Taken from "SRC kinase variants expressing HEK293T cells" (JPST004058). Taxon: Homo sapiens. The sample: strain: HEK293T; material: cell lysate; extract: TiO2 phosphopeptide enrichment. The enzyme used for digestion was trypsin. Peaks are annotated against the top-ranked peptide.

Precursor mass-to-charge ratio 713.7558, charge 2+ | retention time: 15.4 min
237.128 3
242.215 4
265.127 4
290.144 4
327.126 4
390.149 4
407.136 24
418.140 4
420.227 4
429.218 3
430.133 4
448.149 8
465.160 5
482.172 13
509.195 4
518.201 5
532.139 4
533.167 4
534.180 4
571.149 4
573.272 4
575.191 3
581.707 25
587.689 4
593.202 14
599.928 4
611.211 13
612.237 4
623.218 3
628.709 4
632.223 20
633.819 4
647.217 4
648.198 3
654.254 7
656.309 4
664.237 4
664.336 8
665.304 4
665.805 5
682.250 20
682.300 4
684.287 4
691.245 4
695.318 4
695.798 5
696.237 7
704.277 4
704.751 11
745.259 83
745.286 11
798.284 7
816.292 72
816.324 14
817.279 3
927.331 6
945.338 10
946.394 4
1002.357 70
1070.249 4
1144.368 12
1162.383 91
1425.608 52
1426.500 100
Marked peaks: 290.14 -> y2, 407.14 -> b3-H2O, 418.14 -> C[+57.0215]GEA internal, 448.15 -> TC[+57.0215]GE internal, 482.17 -> b4, 533.17 -> y3, 581.71 -> y9 2+, 593.20 -> b5-H2O, 611.21 -> b5, 623.22 -> y10-H2O 2+, 632.22 -> y10 2+, 648.20 -> y4, 654.25 -> a6, 664.24 -> b6-H2O, 682.25 -> b6, 704.75 -> prec-H2O 2+, 745.26 -> y5, 798.28 -> y6-H2O, 816.29 -> y6, 927.33 -> y7-H2O, 945.34 -> y7, 1002.36 -> y8, 1144.37 -> y9-H2O, 1162.38 -> y9, 1426.50 -> prec
Rank 1: YTC[+57.0215]GEAPDY[+79.9663]DR, probability 0.99
Monoisotopic mass: 1425.4908 Da | Precursor mass error: +4.4 ppm | Backbone bonds with an ion: 9 of 10 | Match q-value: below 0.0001 | From protein: Glutathione S-transferase Mu 3 (GSTM3, P21266) | Protein positions: 37-47 | Species: Homo sapiens | Measured neutral mass: 1425.497 Da